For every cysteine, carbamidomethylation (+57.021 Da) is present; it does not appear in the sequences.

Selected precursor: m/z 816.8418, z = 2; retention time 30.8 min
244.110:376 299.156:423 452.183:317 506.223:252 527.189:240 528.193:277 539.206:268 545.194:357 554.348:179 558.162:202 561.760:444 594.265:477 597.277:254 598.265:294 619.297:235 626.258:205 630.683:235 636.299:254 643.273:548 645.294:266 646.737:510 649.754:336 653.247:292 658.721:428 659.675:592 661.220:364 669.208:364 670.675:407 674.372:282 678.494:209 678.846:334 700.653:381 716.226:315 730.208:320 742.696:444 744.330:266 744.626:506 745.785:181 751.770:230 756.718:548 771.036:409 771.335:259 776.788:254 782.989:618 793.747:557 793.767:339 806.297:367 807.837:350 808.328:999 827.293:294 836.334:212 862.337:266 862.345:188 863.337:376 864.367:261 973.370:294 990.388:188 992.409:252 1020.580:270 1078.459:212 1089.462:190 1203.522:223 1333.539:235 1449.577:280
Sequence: WNENVQY[Phospho]LSEDR (99%)
Monoisotopic mass: 1631.6617 Da
Precursor error: +4.5 ppm
Intensity explained: 20%
Order not fixed by the main ion series: W1-E3, S9-R12
Identified fragments:
mz,ion
808.328,precursor-NH3++
643.273,b5
807.837,precursor-H2O++
973.370,y7-NH3
862.337,y6
771.335,b6
506.223,y4
527.189,b4-NH3
619.297,y5
1203.522,y9
626.258,b5-NH3
1089.462,y8
990.388,y7

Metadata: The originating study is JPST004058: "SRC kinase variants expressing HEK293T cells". Organism of origin: Homo sapiens. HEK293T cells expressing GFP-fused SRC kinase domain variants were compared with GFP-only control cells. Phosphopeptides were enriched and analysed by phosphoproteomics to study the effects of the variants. enzyme=trypsin.